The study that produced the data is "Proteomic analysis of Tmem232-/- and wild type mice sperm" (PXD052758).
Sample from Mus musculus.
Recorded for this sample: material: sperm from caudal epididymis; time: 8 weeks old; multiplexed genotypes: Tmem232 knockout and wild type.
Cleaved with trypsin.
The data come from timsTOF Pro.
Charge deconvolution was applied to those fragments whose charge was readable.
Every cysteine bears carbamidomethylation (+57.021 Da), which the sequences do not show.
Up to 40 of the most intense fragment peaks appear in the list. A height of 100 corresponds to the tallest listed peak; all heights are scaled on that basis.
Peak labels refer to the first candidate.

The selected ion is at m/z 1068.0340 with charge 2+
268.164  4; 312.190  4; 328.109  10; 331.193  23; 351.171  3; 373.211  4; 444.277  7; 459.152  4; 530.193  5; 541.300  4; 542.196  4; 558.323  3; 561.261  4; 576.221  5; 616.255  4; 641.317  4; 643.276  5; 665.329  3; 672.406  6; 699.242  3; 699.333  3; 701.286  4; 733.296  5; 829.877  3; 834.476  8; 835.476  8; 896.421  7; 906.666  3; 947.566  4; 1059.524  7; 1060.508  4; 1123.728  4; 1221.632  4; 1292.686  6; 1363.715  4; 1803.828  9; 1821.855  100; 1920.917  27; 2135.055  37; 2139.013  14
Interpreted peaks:
331.193  y3
444.277  y4
558.323  y5
834.476  y7
947.566  y8
1221.632  y10
1292.686  y11
1363.715  y12
1821.855  y16
1920.917  y17
641.317  b6
541.300  y5-NH3
1803.828  y16-H2O
896.421  b9-H2O
1059.524  precursor-NH3^2
2135.055  precursor
459.152  internal PDDM
530.193  internal PDDMA
835.476  y7+i
Proposed peptide: LTVPDDMAANCIYLNIPSK - high
Modifications: only the fixed ones; Calculated mass: 2134.0439 Da; Share of listed intensity explained: 73%; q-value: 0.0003; Protein: N(G),N(G)-dimethylarginine dimethylaminohydrolase 1 (Ddah1, Q9CWS0); Position in protein: 212-230